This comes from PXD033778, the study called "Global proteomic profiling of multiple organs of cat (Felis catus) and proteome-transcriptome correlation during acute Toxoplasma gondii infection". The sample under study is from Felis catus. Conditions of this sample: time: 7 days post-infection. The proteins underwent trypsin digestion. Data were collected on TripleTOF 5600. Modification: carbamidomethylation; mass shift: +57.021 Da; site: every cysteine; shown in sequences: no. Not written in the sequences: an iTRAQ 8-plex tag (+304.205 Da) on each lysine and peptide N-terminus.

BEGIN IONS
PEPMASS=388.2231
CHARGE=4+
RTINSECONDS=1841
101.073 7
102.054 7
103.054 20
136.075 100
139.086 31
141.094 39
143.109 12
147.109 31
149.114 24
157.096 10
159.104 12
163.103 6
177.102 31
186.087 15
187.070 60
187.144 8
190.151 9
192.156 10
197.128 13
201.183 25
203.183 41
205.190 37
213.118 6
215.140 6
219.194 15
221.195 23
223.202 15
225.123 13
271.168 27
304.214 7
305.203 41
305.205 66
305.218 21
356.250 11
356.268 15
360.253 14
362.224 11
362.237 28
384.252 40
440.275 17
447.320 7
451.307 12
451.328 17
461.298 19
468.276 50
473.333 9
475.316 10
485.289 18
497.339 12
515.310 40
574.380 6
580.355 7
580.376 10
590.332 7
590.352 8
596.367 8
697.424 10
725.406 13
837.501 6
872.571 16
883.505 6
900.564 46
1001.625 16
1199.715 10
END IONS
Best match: YKELGFQG - good
Mods: only the fixed ones
Formula: C58[13C]14H112N16[15N]2O19
Calculated monoisotopic mass: 1548.8762 Da
Explained intensity: 30%
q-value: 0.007
Observed mass: 1548.863 Da
Order not fixed by the main ion series: L4-G5, F6-G8
Labelled peaks:
136.075 → immonium Y
187.070 → y2-NH3
468.276 → b1
900.564 → b2
515.310 → b3^2
440.275 → a1
872.571 → a2
1001.625 → a3
186.087 → y2-H2O
1199.715 → b5
102.054 → immonium E
101.073 → immonium Q